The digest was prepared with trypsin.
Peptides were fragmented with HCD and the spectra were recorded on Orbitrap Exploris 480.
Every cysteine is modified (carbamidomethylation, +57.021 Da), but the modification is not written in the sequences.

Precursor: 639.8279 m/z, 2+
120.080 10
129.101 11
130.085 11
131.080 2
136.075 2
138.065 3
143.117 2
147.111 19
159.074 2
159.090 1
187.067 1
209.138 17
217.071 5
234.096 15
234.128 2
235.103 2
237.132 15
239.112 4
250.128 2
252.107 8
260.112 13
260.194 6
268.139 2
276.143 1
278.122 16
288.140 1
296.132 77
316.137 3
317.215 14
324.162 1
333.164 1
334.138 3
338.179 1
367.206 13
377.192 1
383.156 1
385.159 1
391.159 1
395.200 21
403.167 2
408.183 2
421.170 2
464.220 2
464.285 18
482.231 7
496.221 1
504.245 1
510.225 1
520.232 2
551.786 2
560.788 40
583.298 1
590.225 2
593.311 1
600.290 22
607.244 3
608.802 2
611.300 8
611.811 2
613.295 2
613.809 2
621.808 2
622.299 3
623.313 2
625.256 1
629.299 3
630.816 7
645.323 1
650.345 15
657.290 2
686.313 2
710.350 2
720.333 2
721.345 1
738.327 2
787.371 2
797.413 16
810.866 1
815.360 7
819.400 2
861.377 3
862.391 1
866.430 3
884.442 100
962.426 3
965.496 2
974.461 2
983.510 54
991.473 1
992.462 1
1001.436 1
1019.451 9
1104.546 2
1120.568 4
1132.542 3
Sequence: GTHVSFGEFGLK 99%
Modified residues: none | Molecular formula: C59H87N15O17 | Theoretical neutral mass: 1277.6404 Da | Bond coverage: 10 of 11 | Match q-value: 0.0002 | Measured neutral mass: 1277.641 Da | Order not shown by the fragments: G1-T2
Fragment annotation: y(8) = 884.44; b(3) = 296.13; y(9) = 983.51; y(10)^2+ = 560.79; b(4) = 395.20; y(1) = 147.11; y(4) = 464.29; int. HV-CO = 209.14; y(7) = 797.41; b(3)-H2O = 278.12; y(6) = 650.35; int. HV = 237.13; y(3) = 317.22; a(4) = 367.21; y(1)-H2O = 129.10; y(1)-NH3 = 130.09; imm. F = 120.08; b(10) = 1019.45; b(5) = 482.23; parent-H2O^2+ = 630.82; b(8) = 815.36; y(2) = 260.19; y(10) = 1120.57; int. TH = 239.11; y(8)-H2O = 866.43; b(9) = 962.43; b(6) = 629.30; int. FGE = 334.14; b(2) = 159.07; y(9)-H2O = 965.50; a(3) = 268.14; b(5)-H2O = 464.22; a(2) = 131.08; b(7) = 686.31; int. SFGE = 421.17; y(10)-H2O^2+ = 551.79; b(8)^2+ = 408.18; a(8) = 787.37; b(10)^2+ = 510.23; int. THV = 338.18; int. HVS = 324.16; b(10)-H2O = 1001.44; b(4)-H2O = 377.19; int. GEFG = 391.16